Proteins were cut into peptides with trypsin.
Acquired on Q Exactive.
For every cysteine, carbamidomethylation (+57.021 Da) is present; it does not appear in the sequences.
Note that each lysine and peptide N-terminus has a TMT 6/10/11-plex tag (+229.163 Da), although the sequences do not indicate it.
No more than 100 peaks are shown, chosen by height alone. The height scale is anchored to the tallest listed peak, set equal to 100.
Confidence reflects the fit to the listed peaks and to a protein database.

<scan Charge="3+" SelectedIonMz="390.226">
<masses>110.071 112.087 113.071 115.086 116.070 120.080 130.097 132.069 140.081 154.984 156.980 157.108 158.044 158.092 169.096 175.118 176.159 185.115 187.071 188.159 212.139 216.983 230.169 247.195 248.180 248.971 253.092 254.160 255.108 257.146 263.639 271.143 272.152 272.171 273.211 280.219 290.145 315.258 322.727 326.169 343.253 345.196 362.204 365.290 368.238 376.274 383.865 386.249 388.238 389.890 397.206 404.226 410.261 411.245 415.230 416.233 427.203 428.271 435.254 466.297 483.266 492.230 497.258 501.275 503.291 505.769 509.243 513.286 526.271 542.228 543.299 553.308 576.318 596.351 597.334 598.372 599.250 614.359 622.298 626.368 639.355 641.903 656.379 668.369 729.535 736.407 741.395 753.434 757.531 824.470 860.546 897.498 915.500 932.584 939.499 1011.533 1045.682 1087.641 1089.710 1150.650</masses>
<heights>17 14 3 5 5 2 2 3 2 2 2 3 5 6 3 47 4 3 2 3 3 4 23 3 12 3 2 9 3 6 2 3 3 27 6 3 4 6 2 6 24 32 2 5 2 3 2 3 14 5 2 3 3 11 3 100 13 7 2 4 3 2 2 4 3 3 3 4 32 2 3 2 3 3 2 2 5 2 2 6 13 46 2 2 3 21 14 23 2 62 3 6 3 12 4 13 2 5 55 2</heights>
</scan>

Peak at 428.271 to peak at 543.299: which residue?
Gap of 115.028 observed, consistent with residue mass 115.027 for aspartate (D).

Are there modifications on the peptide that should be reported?
No modification to report.

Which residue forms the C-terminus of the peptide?
Arginine, written R.

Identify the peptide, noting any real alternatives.
DAPLDRPR
Posterior probability: 0.99
Not ruled out: none in contention

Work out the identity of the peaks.
b_2 at 416.233; y_7 at 824.470; y_1 at 175.118; b_1 at 345.196; y_4-NH3 at 526.271; y_2 at 272.171; cleaved tag at 230.169; y_6 at 753.434; y_6-NH3 at 736.407; Imm-R-NH3 at 112.087; b_5 at 741.395; a_2 at 388.238; y_5-NH3 at 639.355; y_3-NH3 at 411.245; y_2-H2O at 254.160; y_3 at 428.271; y_1-NH3 at 158.092; internal PLD at 326.169; b_6 at 897.498; b_4 at 626.368; b_3 at 513.286; y_4 at 543.299; y_1-H2O at 157.108; y_4++ at 272.152; y_7-NH3++ at 404.226; internal AP at 169.096; y_3-H2O at 410.261; y_5 at 656.379; y_4-NH3++ at 263.639; a_4 at 598.372; internal APLD at 397.206